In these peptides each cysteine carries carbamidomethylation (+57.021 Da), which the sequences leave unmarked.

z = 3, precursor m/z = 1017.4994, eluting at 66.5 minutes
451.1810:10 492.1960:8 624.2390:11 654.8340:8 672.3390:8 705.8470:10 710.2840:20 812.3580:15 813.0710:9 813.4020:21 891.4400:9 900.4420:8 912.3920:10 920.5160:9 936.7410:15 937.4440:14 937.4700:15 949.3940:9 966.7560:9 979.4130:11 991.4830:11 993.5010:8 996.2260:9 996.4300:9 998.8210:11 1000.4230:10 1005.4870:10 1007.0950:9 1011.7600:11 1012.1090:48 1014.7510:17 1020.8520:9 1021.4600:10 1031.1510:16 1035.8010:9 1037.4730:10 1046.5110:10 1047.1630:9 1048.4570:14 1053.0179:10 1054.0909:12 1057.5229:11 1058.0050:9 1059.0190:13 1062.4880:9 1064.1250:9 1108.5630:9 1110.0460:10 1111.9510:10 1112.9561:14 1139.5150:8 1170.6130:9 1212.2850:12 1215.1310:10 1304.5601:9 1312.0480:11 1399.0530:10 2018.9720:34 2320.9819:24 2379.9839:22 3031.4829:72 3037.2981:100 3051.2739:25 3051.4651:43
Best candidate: VLYDAEISQIHQSVTDTNVILSMDN(deam)SR picked at isotope +1 [0.20] / VLYDAEISQIHQSVTDTN(deam)VILSMDNSR(cit) [0.05] / another sequence or form [0.75]
Measured neutral mass: 3049.476 Da (M+1 peak)
Explained peaks under the best match: y6 710.2840, b19^2 1057.5229, b21^2 1170.6130, b8 891.4400, y4 492.1960, b16^2 900.4420

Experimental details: Enzymatic digestion was performed using trypsin. Spectra were acquired on Q Exactive.